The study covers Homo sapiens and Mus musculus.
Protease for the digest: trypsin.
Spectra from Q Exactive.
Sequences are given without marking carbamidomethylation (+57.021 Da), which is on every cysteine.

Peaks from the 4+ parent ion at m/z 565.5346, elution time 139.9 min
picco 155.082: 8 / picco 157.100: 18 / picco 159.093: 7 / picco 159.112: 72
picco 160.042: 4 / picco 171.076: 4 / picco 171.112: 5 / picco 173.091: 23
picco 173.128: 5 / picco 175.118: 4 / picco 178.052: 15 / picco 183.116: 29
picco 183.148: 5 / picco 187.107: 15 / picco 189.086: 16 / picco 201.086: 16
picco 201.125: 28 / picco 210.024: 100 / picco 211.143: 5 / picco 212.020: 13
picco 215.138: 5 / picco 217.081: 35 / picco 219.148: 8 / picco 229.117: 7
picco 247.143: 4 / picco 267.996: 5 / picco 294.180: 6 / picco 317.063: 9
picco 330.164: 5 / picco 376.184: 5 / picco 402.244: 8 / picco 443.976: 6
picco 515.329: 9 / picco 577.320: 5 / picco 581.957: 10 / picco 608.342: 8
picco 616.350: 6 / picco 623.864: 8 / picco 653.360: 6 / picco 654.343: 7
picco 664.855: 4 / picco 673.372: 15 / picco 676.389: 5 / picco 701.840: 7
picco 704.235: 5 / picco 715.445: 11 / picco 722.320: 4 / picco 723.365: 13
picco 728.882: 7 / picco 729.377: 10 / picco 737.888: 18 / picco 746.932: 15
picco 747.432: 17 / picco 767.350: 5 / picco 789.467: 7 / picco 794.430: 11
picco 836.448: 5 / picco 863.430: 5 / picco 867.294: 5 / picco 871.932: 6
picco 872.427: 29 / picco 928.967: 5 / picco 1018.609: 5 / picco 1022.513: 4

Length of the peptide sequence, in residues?
Its length is 19 residues.

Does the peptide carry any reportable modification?
Yes, the peptide has deamidation on N14.

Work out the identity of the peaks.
{"a2": 159.112, "y14^2+": 872.427, "b2": 187.107, "y6": 723.365, "y14^3+": 581.957, "y5": 608.342, "Imm-W": 159.093, "y11^2+": 701.840, "y2": 294.180, "y15^2+": 928.967, "y12^2+": 767.350, "y14-H2O^2+": 863.430, "SEL internal": 330.164, "y7": 836.448}

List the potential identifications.
1) SVSELPIMHQDWLN(deam)GKEFK: 0.98

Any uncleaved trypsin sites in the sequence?
Missed cleavages: 1; C-terminal to K16.

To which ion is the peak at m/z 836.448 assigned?
m/z: 836.448 | Ion: y7 | Description: the last 7 residues (LNGKEFK), charge 1+

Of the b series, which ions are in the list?
b2.